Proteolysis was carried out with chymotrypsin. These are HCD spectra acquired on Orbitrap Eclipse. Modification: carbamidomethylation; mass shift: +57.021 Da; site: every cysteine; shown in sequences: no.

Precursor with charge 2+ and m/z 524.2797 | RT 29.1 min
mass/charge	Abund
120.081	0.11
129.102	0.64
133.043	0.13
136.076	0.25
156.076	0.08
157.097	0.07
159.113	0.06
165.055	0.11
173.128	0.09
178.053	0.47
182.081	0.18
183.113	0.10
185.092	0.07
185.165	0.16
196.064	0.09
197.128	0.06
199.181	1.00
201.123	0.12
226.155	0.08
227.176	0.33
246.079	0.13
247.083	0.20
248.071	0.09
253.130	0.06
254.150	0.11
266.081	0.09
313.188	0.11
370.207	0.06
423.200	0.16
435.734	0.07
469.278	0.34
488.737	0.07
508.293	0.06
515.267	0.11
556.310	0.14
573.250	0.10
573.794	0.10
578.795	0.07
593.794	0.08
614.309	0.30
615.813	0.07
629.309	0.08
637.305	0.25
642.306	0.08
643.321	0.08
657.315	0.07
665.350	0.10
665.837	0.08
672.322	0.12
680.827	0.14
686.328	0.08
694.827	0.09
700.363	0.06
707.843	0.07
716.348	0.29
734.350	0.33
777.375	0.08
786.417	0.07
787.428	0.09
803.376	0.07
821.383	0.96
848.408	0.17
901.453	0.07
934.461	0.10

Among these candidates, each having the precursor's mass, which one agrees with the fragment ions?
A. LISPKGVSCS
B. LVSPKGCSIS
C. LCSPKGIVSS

Best fit: A

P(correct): 99%
Peak labels: 133.043 is Imm-C(cam); 199.181 is a2; 227.176 is b2; 248.071 is y2-H2O; 266.081 is y2; 313.188 is internal-SPK; 370.207 is internal-SPKG; 469.278 is internal-PKGVS; 629.309 is internal-PKGVSC; 734.350 is y7; 803.376 is y8-H2O; 821.383 is y8; 934.461 is y9